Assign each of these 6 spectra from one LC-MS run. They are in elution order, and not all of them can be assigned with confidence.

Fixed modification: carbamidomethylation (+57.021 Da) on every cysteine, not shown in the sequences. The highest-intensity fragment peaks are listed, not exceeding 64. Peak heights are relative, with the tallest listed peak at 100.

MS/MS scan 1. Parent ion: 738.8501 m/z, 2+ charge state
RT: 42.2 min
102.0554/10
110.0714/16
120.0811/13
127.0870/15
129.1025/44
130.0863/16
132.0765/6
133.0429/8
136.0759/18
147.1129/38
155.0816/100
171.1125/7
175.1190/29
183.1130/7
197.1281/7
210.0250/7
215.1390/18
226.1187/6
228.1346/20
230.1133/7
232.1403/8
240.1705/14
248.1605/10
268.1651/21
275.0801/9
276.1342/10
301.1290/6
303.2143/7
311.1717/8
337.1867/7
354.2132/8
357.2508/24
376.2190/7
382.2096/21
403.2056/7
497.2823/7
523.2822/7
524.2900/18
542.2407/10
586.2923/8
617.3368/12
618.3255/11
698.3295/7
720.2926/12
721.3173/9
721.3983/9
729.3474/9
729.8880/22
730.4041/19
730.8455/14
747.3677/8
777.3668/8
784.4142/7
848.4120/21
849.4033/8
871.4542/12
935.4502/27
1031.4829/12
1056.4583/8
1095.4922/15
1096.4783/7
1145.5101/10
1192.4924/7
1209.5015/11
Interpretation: [Delta:H(2)C(2)]-AGLNCSTENM[Oxidation]PIK - probable, 90%
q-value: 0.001
Peak assignments:
- imm(E), 102.06
- a(2), 127.09
- y(1)-H2O, 129.10
- y(1)-NH3, 130.09
- imm(C(cam)), 133.04
- y(1), 147.11
- b(2), 155.08
- int. GL, 171.11
- int. LN, 228.13
- a(3), 240.17
- b(3), 268.17
- int. NC, 275.08
- a(4), 354.21
- y(3), 357.25
- b(4), 382.21
- b(5), 542.24
- y(5), 618.33
- y(6)-H2O, 729.35
- y(6), 747.37
- y(7), 848.41
- y(8)-CH4SO, 871.45
- y(8), 935.45
- y(9)-CH4SO, 1031.48
- y(9), 1095.49
- y(10)-NH3, 1192.49

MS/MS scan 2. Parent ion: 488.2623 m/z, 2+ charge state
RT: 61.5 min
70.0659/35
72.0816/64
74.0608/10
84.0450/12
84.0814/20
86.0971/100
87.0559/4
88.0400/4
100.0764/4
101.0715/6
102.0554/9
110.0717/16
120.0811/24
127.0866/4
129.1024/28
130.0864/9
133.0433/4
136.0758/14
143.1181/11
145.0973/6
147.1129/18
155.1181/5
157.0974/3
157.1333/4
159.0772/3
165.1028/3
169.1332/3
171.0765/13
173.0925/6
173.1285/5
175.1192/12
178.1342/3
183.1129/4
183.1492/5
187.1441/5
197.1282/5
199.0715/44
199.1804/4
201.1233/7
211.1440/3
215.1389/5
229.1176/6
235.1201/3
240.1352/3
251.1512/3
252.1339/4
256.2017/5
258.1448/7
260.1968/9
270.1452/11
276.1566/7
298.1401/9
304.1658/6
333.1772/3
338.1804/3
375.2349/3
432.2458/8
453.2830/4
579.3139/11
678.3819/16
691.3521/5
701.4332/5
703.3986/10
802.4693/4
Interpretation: [Delta:H(2)C(2)]-DGVVFGVEK - probable, 85%
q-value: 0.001
Peak assignments:
- imm(V), 72.08
- imm(E-H2O), 84.05
- imm(K-NH3), 84.08
- imm(D), 88.04
- imm(E), 102.06
- imm(F), 120.08
- y(1)-H2O, 129.10
- y(1)-NH3, 130.09
- y(1), 147.11
- a(2), 171.08
- b(2), 199.07
- y(2)-H2O, 258.14
- a(3), 270.15
- y(2), 276.16
- b(3), 298.14
- int. VFG, 304.17
- y(4), 432.25
- y(5), 579.31
- y(6), 678.38

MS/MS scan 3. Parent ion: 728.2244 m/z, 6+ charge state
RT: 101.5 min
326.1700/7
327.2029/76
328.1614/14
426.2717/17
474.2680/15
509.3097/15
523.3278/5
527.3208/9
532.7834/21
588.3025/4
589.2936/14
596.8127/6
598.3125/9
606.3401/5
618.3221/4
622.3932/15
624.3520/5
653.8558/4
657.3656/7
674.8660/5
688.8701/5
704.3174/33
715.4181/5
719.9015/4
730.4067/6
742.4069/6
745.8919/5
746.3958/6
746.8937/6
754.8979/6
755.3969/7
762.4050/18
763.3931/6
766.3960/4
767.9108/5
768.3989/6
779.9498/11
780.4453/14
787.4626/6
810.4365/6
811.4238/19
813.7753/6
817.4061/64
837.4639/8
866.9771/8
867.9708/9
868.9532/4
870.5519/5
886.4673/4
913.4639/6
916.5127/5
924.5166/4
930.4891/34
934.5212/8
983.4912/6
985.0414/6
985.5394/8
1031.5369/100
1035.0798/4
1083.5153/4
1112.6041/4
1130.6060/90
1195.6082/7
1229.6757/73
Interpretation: NNVVSVNKEPVAEPDIM[Oxidation]ATNGVVHVITNVLQPPANRPQER with an M+2 precursor - uncertain, 50% / NNVVSVNKEPVAEPDIM[Oxidation]ATN[Deamidated]GVVHVITNVLQPPANRPQER with an M+1 precursor - outside chance, 30% / NNVVSVN[Deamidated]KEPVAEPDIM[Oxidation]ATNGVVHVITNVLQPPANRPQER with an M+1 precursor - outside chance, 5%
Deamidation and a 13C precursor both add about 1 Da.
Peak assignments under the best match:
- b(3), 328.16
- y(9)^2, 532.78
- y(10)-NH3^2, 588.30
- y(10)^2, 596.81
- y(14)^2, 810.44
- y(22)^3, 813.78
- y(23)^3, 837.46
- y(15)^2, 866.98
- y(24)^3, 886.47
- y(16)^2, 916.51
- y(17)^2, 985.04
- y(17)^2 iso1, 985.54
- y(20)^2, 1112.60

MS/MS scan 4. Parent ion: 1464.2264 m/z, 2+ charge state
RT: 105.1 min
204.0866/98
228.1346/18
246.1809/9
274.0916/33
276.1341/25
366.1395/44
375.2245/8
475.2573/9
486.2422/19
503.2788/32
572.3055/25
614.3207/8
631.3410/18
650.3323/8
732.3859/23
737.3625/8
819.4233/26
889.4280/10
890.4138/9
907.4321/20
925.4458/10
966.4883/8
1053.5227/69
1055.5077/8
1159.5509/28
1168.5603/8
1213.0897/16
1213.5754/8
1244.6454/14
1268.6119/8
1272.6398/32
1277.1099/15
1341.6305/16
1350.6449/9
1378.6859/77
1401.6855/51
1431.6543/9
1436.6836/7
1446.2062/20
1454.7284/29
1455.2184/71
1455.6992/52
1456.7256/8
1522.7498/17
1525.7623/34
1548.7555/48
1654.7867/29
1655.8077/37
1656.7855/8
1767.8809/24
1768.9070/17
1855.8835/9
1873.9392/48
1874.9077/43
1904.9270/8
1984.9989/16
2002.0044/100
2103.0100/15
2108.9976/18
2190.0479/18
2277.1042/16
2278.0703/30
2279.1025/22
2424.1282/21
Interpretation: VGAFQFSSTPHLEFPLDSFSTQQEVK with an M+1 precursor - secure, 99%
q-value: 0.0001
Peak assignments:
- b(3), 228.13
- y(2), 246.18
- int. FQ, 276.13
- y(3), 375.22
- b(5)-NH3, 486.24
- y(4), 503.28
- y(5)-NH3, 614.32
- y(5), 631.34
- b(6), 650.33
- y(6), 732.39
- b(7), 737.36
- y(7), 819.42
- b(9)-H2O, 907.43
- b(9), 925.45
- y(8), 966.49
- y(9), 1053.52
- b(11), 1159.55
- y(10), 1168.56
- a(12), 1244.65
- b(12), 1272.64
- y(23)-NH3^2, 1341.63
- y(12), 1378.69
- b(13), 1401.69
- parent-H2O^2, 1454.73
- parent-NH3^2, 1455.22
- y(13), 1525.76
- b(14), 1548.76
- y(14), 1654.79
- y(15), 1767.88
- b(17)-H2O, 1855.88
- b(17), 1873.94
- y(16), 1904.93
- y(17)-NH3, 1985.00
- y(17), 2002.00
- y(18), 2103.01
- y(19), 2190.05
- y(20), 2277.10
- b(21)-H2O, 2278.07
- b(21)-NH3, 2279.10
- b(22), 2424.13

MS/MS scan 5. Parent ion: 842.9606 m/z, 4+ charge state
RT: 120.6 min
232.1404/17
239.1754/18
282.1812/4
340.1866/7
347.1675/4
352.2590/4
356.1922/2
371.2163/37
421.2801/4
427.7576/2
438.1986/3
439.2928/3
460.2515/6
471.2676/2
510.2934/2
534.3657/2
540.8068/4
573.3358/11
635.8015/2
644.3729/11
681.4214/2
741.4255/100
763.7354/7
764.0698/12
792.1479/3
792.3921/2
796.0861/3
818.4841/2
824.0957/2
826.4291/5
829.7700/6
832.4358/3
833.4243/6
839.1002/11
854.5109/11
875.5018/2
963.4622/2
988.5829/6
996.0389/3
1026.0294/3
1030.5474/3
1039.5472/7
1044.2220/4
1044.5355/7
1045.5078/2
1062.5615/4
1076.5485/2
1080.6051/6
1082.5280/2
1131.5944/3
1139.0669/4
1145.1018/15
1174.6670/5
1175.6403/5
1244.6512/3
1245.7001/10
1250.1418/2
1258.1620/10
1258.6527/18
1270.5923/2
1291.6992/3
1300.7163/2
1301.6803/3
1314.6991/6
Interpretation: [Delta:H(2)C(2)]-VLLSLEHGLWAPNLHFHSPNPEIPALLDGR - favoured, 80%
Peak assignments:
- y(2), 232.14
- b(2), 239.18
- int. IPA, 282.18
- int. PEI, 340.19
- y(3), 347.17
- b(3), 352.26
- y(7)^2, 371.22
- b(4)-H2O, 421.28
- y(8)^2, 427.76
- int. PNPE, 438.20
- b(4), 439.29
- y(4), 460.25
- int. PALLD, 510.29
- b(5)-H2O, 534.37
- y(10)^2, 540.81
- y(5), 573.34
- y(6), 644.37
- b(6), 681.42
- y(7), 741.43
- b(20)^3, 763.74
- b(20)^3 iso1, 764.07
- b(21)^3, 796.09
- b(7), 818.48
- b(22)^3, 839.10
- y(8), 854.51
- b(8), 875.50
- b(9), 988.58
- b(17)^2, 996.04
- b(18)-H2O^2, 1030.55
- b(18)^2, 1039.55
- y(28)^3, 1044.22
- y(19)^2, 1062.56
- y(10), 1080.61
- b(20)^2, 1145.10
- b(10), 1174.67
- b(11), 1245.70
- y(12), 1291.70
- b(23)^2, 1314.70

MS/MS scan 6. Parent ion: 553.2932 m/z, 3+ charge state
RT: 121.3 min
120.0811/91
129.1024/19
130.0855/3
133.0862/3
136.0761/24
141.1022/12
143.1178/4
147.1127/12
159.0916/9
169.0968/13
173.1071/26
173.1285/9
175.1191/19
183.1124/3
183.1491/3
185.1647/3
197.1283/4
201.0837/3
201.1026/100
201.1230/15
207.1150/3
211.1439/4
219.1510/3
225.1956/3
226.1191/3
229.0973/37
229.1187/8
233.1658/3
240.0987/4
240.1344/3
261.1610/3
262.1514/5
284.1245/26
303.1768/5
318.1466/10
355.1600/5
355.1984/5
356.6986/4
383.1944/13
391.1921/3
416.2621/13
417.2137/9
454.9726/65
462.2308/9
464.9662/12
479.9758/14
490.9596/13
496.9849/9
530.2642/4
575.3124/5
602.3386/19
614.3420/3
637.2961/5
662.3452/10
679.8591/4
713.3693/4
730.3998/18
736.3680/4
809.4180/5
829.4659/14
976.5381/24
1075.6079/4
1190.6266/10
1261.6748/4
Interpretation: [Delta:H(2)C(2)]-QYVYGVLFSLAESR - favoured, 75%
Peak assignments:
- imm(F), 120.08
- imm(Y), 136.08
- y(1), 175.12
- y(2), 262.15
- b(2), 318.15
- y(3), 391.19
- b(3), 417.21
- y(4), 462.23
- y(5), 575.31
- b(5), 637.30
- y(6), 662.35
- b(6), 736.37
- y(7), 809.42

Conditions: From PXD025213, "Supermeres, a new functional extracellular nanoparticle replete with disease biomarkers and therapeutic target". Sample organism: Homo sapiens. Digestion protease: trypsin. Instrument: Q Exactive Plus; fragmentation: HCD.